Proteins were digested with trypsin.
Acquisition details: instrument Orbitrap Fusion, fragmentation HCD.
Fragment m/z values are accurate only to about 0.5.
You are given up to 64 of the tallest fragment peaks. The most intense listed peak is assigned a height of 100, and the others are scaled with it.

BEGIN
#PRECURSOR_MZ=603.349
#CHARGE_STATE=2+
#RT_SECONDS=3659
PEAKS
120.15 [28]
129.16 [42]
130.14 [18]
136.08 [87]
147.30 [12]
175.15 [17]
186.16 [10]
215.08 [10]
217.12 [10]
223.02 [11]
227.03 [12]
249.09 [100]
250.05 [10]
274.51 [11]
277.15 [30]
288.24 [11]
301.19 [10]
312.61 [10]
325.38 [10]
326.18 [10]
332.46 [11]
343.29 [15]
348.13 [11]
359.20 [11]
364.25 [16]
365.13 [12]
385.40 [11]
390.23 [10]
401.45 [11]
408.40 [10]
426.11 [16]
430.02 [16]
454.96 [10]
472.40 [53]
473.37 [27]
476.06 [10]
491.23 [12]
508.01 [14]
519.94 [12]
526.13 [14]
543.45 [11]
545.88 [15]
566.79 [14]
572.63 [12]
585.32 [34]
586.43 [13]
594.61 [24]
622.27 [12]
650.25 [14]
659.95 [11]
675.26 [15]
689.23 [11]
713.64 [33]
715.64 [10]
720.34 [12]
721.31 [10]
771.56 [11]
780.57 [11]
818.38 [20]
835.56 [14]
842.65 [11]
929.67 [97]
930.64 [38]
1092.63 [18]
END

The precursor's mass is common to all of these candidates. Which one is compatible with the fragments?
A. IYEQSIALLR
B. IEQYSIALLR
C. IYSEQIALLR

C, which is IYSEQIALLR.

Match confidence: confident
Labelled peaks: {"a2": 249.09, "y8": 929.67, "Y immonium": 136.08, "y4": 472.40, "y8 iso1": 930.64, "y5": 585.32, "y6": 713.64, "b2": 277.15, "precursor-H2O++": 594.61, "y9": 1092.63, "y1": 175.15, "b3": 364.25, "y5 iso1": 586.43, "y7": 842.65, "y3": 401.45, "y2": 288.24}